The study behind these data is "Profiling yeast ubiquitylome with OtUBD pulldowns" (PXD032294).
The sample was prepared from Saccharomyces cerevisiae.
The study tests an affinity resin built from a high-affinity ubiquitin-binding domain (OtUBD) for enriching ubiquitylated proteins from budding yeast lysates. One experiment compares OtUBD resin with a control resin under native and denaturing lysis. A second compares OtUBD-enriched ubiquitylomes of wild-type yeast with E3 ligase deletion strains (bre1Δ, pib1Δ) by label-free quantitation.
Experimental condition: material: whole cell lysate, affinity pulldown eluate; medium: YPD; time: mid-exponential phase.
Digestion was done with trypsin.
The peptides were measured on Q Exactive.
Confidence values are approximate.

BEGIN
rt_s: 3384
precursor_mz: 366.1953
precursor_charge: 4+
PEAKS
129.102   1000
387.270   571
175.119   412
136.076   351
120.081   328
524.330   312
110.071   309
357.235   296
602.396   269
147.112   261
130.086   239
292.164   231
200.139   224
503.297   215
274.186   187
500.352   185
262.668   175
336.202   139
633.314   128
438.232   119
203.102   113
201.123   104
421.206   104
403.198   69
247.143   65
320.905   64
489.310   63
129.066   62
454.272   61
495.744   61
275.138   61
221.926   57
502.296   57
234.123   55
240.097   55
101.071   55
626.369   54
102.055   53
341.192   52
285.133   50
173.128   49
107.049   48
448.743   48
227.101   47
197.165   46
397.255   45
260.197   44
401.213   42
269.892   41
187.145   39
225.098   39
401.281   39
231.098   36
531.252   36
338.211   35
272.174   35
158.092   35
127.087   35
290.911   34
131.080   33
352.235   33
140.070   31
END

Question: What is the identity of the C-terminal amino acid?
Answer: Arginine, i.e. R.

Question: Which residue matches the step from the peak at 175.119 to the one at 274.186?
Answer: The gap is 99.067, which matches valine (V), residue mass 99.068.

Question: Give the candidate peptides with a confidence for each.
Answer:
1. KYEQQNFHLVR (very high, 99%)

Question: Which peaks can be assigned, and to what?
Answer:
ion	m/z
immonium Q	101.071
immonium E	102.055
immonium H	110.071
immonium F	120.081
immonium Y	136.076
y1-NH3	158.092
y1	175.119
y4^2	262.668
y2	274.186
b4^2	275.138
int. FH	285.133
b2	292.164
y5^2	336.202
y3	387.270
b3-H2O	403.198
b3	421.206
y7-NH3^2	448.743
y4	524.330
b4-H2O	531.252